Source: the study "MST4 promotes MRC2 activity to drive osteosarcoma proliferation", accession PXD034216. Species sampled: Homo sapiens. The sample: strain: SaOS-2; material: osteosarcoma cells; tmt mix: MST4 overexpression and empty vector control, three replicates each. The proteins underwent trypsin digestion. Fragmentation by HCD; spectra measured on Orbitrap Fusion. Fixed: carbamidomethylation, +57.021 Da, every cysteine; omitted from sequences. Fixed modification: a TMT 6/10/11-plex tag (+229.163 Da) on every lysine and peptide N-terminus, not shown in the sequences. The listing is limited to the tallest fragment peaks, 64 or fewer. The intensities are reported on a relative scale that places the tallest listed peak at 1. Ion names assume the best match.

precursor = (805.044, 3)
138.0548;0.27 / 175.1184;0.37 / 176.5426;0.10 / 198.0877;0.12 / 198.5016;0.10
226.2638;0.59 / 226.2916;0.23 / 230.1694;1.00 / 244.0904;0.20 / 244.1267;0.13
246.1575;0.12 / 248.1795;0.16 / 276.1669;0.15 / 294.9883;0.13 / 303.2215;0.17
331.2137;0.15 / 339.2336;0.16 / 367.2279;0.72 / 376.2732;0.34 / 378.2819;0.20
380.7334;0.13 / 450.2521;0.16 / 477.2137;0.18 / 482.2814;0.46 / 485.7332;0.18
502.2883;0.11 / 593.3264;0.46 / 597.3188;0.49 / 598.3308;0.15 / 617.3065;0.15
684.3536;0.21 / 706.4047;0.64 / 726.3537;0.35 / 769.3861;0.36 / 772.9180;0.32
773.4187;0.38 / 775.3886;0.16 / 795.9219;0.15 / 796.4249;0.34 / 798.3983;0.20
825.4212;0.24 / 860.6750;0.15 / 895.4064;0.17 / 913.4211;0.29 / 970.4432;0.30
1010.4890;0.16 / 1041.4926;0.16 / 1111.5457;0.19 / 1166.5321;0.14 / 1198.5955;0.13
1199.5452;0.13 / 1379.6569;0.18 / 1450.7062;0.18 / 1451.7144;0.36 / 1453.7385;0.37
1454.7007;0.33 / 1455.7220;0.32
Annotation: 175.1184 -> y1 +R; 246.1575 -> y2 +A; 482.2814 -> y4 +VH; 726.3537 -> y6 +ED; 825.4212 -> y7 +V; 1010.4890 -> y9 +AN; 1111.5457 -> y10 +T; 1198.5955 -> y11 +S; 450.2521 -> b2 +YG; 597.3188 -> b3 +F; 684.3536 -> b4 +S; 798.3983 -> b5 +N; 913.4211 -> b6 +D; 970.4432 -> b7 +G; 1041.4926 -> b8 +A; 895.4064 -> b6-H2O; 244.0904 -> internal DGA; 230.1694 -> whole tag
Peptide: YGFSNDGASSSTANVEDVHAR
Assignment confidence: 99%
Other contenders: none
Monoisotopic mass: 2412.1145 Da
Explained intensity: 35%
Backbone bonds with an ion: 15 of 20
Taxon: Homo sapiens
Measured neutral mass: 2412.110 Da
Residues whose order the peaks leave open: Y1-G2, A13-N14, E16-D17, V18-H19